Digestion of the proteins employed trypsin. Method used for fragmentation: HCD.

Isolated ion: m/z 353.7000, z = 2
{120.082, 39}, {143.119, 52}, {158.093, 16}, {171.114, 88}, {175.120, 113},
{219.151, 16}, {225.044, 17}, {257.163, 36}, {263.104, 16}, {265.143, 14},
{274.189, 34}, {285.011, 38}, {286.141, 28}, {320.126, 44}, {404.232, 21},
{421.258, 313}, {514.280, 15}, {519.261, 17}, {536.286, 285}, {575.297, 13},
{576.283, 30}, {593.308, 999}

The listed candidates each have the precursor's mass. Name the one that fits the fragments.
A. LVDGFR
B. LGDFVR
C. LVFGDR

B. Series b and y, matched ions: 2 for A, 7 for B and 2 for C.

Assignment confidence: very high, 99%
Annotated peaks:
- 120.082: immonium F
- 143.119: a(2)
- 158.093: y(1)-NH3
- 171.114: b(2)
- 175.120: y(1)
- 257.163: y(2)-NH3
- 263.104: DF internal
- 274.189: y(2)
- 286.141: b(3)
- 320.126: GDF internal
- 404.232: y(3)-NH3
- 421.258: y(3)
- 519.261: y(4)-NH3
- 536.286: y(4)
- 575.297: y(5)-H2O
- 576.283: y(5)-NH3
- 593.308: y(5)